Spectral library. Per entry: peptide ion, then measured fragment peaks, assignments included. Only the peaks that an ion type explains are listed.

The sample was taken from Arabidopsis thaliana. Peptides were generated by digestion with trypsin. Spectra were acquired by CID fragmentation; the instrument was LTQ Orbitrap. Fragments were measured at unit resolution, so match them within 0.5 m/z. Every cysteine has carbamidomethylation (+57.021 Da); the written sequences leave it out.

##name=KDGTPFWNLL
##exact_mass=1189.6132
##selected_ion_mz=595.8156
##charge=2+
mass,norm. int.,ion
245.3,6,y2
301.2,5,b3
341.2,2,y3-H2O
342.2,2,y3-NH3
359.2,7,y3
384.3,25,b4-H2O
402.3,71,b4
403.3,2,b4 iso1
528.4,6,y4-NH3
530.3,100,b9++
587.0,83,p-H2O++
628.3,2,b6-H2O
629.3,4,b6-NH3
630.5,2,b6-NH3 iso1
646.4,15,b6
772.4,3,y6-NH3
789.5,70,y6
790.4,6,y6 iso1
832.4,41,b7
833.4,5,b7 iso1
928.4,3,b8-H2O
946.4,28,b8
1042.6,6,b9-NH3
1044.4,4,y9-H2O
1059.5,26,b9
1060.6,3,b9 iso1
Estimated probability: 99%

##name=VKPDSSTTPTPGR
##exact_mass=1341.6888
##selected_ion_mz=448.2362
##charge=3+
mass,norm. int.,ion
228.2,10,b2
264.4,54,b5++ or y5++
314.7,9,y6++
329.2,13,y3
358.3,5,b7++
527.3,100,b5 or y5
549.2,38,y11-H2O++
558.5,12,y11++
628.4,9,y6
816.5,37,y8 or b8
Estimated probability: 99%

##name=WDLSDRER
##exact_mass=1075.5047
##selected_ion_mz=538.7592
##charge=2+
mass,norm. int.,ion
175.1,4,y1
285.1,3,b2-NH3
286.2,7,y2-H2O
302.1,3,b2
304.2,6,y2
379.4,9,y6-H2O++
388.4,100,y6++
445.7,4,y7++
530.1,21,p-H2O++
600.2,3,b5-NH3
617.2,5,b5
618.3,1,b5 iso1
645.3,2,y5-NH3
758.4,2,y6-NH3
759.5,1,y6-NH3 iso1
902.3,8,b7
903.5,3,b7 iso1
Estimated probability: 99%